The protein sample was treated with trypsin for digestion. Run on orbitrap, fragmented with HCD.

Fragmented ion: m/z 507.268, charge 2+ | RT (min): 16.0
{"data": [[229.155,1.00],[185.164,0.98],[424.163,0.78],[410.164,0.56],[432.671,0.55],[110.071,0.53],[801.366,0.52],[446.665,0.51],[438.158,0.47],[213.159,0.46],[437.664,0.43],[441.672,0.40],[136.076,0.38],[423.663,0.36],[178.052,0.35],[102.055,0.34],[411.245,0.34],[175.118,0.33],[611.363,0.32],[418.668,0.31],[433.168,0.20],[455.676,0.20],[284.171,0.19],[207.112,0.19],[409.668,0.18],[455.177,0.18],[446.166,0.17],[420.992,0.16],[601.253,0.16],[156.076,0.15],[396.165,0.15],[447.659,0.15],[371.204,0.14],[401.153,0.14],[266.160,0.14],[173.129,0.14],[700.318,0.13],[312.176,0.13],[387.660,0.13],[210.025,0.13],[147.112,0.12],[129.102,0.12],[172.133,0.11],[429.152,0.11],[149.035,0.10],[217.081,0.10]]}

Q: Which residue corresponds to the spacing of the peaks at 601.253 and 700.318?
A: Observed 99.065, residue mass 99.068, matched to valine (V).

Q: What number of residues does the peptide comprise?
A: 9 residues in total.

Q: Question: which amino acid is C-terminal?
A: K = lysine.

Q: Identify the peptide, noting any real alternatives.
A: VLTVDN[+0.9840]SHK
ID confidence: very strong, 98%

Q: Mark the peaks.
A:
147.112,y1
284.171,y2
371.204,y3
601.253,y5
700.318,y6
801.366,y7
213.159,b2
129.102,y1-H2O
266.160,y2-H2O
185.164,a2
110.071,immonium H

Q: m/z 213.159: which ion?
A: You are looking at b2 at m/z 213.159, which corresponds to the first 2 residues (VL), charge 1+.

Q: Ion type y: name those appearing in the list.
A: y1, y2, y3, y5, y6 and y7.

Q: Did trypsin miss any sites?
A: None.

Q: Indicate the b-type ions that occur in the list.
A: b2.